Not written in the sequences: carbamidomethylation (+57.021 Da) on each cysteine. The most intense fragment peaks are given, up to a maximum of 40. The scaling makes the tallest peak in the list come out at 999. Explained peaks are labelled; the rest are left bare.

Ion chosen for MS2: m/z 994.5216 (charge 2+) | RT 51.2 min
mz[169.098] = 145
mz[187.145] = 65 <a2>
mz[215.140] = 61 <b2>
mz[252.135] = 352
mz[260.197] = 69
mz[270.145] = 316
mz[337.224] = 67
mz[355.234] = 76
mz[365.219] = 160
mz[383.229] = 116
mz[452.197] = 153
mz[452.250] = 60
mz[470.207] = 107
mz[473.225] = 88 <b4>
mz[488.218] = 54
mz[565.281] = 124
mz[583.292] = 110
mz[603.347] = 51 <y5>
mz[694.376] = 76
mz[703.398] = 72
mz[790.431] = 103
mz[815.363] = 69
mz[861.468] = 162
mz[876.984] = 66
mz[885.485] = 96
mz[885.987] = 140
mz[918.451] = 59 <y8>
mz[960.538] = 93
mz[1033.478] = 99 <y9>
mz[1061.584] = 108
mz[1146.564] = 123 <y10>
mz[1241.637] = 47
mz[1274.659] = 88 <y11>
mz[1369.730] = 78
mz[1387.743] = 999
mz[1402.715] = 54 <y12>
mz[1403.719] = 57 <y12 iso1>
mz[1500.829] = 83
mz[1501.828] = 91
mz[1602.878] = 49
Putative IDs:
  TLEEIQKLDAEDESLVR	probable
Modified residues: none | Formula: C84H142N22O33 | Monoisotopic mass: 1987.0110 Da | Precursor error: +8.9 ppm | Bonds covered: 8 of 16 | Neutral mass: 1987.029 Da

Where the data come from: Sample from Actinia fragacea. The sample: extract: SDT buffer protein extract, trypsin digest. Digestion of the proteins employed trypsin. Precursors were fragmented using HCD; instrument: Q Exactive HF.